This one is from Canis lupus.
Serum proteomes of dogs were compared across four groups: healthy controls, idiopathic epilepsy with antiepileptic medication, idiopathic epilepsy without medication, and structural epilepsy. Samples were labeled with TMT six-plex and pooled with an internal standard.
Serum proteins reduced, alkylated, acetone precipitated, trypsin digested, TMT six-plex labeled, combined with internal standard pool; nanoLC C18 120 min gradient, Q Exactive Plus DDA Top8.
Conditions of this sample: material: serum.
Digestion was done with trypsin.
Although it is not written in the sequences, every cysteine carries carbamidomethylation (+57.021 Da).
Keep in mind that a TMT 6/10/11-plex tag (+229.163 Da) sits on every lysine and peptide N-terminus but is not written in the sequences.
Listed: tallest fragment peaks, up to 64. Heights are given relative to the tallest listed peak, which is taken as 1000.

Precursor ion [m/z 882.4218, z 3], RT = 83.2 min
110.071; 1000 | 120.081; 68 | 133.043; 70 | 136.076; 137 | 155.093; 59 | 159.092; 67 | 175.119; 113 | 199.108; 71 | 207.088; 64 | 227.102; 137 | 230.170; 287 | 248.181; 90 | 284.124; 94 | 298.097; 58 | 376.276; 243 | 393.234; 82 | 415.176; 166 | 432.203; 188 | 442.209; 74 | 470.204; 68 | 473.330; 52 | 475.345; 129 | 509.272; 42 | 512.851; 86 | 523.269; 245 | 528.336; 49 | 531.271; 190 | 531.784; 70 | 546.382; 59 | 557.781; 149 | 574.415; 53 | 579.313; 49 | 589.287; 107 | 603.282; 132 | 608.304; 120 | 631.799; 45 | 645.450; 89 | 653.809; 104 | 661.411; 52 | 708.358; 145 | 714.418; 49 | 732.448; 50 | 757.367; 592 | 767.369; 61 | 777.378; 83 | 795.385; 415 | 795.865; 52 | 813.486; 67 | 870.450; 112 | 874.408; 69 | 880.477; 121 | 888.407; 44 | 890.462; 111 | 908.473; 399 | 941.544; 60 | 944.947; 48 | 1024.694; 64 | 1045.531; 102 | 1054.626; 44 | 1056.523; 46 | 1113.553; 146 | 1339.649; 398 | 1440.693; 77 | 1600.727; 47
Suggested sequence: YWESIHCTPEGWIPEVPCR
ID confidence: near certain, 99%
Competing matches: n/a
Elemental formula: C117[13C]4H174N29[15N]O33S2
Calculated monoisotopic mass: 2644.2406 Da
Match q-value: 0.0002
Residues whose order the peaks leave open: P9-E10, P14-E15, P17-C18
Peak identities:
mz,ion
110.071,Imm-H
133.043,Imm-C(cam)
136.076,Imm-Y
159.092,Imm-W
175.119,y(1)
199.108,int. TP
227.102,int. PE
230.170,intact tag
284.124,int. PEG
298.097,int. HC
393.234,b(1)
415.176,y(3)-NH3
432.203,y(3)
470.204,int. PEGW
523.269,b(6)(2+)
531.271,y(4)
579.313,b(2)
603.282,b(7)(2+)
653.809,b(8)(2+)
708.358,b(3)
757.367,y(6)
777.378,b(4)-H2O
795.385,b(4)
870.450,y(7)
880.477,a(5)
888.407,b(12)(2+)
890.462,b(5)-H2O
908.473,b(5)
944.947,b(13)(2+)
1045.531,b(6)
1056.523,y(8)
1113.553,y(9)
1339.649,y(11)
1440.693,y(12)
1600.727,y(13)